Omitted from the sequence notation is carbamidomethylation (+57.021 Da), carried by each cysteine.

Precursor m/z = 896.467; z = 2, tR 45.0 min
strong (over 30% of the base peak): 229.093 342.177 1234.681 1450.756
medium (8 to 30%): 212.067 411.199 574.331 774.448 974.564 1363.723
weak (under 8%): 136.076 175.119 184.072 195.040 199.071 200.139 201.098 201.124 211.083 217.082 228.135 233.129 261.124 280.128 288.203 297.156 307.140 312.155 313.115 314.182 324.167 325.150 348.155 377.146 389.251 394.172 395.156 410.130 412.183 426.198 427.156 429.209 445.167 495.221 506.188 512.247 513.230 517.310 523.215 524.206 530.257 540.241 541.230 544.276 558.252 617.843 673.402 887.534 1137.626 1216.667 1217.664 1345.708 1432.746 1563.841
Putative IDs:
  NNISEPYSLTVGQTLR	confident, 99%
Modified residues: none; Molecular formula: C77H126N22O27; Calculated monoisotopic mass: 1790.9163 Da; Bonds covered: 14 of 15; Protein match: Murein hydrolase activator NlpD (nlpD, A0A6L9JNL1); Neutral mass: 1790.919 Da
Peak labels:
m/z 175.119: y1
m/z 288.203: y2
m/z 389.251: y3
m/z 517.310: y4
m/z 574.331: y5
m/z 673.402: y6
m/z 774.448: y7
m/z 887.534: y8
m/z 974.564: y9
m/z 1137.626: y10
m/z 1234.681: y11
m/z 617.843: y11^2
m/z 1363.723: y12
m/z 1450.756: y13
m/z 1563.841: y14
m/z 229.093: b2
m/z 342.177: b3
m/z 429.209: b4
m/z 558.252: b5
m/z 1216.667: y11-18
m/z 1217.664: y11-17
m/z 1345.708: y12-18
m/z 1432.746: y13-18
m/z 211.083: b2-18
m/z 212.067: b2-17
m/z 324.167: b3-18
m/z 325.150: b3-17
m/z 411.199: b4-18
m/z 412.183: b4-17
m/z 540.241: b5-18
m/z 541.230: b5-17
m/z 201.098: a2
m/z 314.182: a3
m/z 530.257: a5
m/z 199.071: internal SE-18
m/z 200.139: internal NI-28
m/z 201.124: internal IS
m/z 217.082: internal SE
m/z 228.135: internal NI
m/z 233.129: internal PY-28
m/z 261.124: internal PY
m/z 348.155: internal PYS
m/z 136.076: imm. Y

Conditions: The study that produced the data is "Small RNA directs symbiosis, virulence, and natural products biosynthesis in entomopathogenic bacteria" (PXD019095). organism=Photorhabdus laumondii. Digestion enzyme: trypsin. Analysis was carried out on Q Exactive.